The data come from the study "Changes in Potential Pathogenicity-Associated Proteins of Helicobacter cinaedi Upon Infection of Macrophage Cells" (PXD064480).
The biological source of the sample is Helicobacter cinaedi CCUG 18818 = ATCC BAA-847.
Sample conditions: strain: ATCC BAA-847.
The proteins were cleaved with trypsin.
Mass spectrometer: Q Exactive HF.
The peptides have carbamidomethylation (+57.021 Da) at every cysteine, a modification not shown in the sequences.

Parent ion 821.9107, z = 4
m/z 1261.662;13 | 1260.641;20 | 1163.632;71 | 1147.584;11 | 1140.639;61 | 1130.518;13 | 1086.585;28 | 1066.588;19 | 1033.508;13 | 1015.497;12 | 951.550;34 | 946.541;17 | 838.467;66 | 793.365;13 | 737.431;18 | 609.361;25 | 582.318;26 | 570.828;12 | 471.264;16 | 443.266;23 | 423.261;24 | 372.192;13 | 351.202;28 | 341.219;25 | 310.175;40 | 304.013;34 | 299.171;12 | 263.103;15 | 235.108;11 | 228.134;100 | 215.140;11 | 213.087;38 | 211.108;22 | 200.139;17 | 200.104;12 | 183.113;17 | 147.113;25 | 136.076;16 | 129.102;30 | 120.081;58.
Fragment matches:
147.113 y1
310.175 y2
423.261 y3
609.361 y5
838.467 y7
951.550 y8
1066.588 y9
1163.632 y10
582.318 y10^2
228.134 b2
341.219 b3
1260.641 b11
129.102 y1-H2O
211.108 b2-NH3
471.264 b4-NH3
200.139 a2
213.087 internal PD
215.140 internal IT
235.108 internal FD-CO
263.103 internal FD
120.081 F immonium
136.076 Y immonium
First choice: INLFDVTKEEALEDFENNPDITQSVIYK
Confidence: 90%
PTMs: none
Theoretical neutral mass: 3283.6136 Da
Precursor error: +0.0 ppm
Bonds covered: 11 of 27
Protein's organism: Helicobacter cinaedi
Neutral mass: 3283.614 Da